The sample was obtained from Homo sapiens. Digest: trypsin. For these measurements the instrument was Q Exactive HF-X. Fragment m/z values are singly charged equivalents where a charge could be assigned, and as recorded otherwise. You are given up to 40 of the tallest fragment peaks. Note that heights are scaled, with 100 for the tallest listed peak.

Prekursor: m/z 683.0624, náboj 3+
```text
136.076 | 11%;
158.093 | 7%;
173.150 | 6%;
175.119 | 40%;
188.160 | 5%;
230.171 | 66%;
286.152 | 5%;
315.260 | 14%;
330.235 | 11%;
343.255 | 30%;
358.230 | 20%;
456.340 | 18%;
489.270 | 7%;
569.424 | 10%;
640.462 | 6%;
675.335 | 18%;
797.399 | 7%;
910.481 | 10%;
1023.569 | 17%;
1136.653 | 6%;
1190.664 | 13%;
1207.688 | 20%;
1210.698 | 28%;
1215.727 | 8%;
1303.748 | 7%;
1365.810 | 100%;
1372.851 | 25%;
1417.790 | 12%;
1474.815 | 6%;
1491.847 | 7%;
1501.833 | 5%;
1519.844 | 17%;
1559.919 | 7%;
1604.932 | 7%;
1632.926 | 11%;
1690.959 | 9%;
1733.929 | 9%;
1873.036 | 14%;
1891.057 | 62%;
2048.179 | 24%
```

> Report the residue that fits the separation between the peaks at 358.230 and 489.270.
The gap is 131.040, which matches methionine (M), residue mass 131.040.

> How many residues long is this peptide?
Its length is 14 residues.

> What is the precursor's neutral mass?
Subtract 1.00728 from the m/z and multiply the result by 3: 2046.165 Da.

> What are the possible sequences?
[+229.1629]-QMADTGK[+229.1629]LNTLLQR (99%)

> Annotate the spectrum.
y1-NH3 = 158.09, y1 = 175.12, whole tag = 230.17, y2-NH3 = 286.15, a1 = 330.24, b1 = 358.23, b2 = 489.27, b4 = 675.34, b7 = 1190.66, b8 = 1303.75, y10 = 1372.85, b9 = 1417.79

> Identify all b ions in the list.
b1, b2, b4, b7, b8 and b9.

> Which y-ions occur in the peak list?
y1 and y10.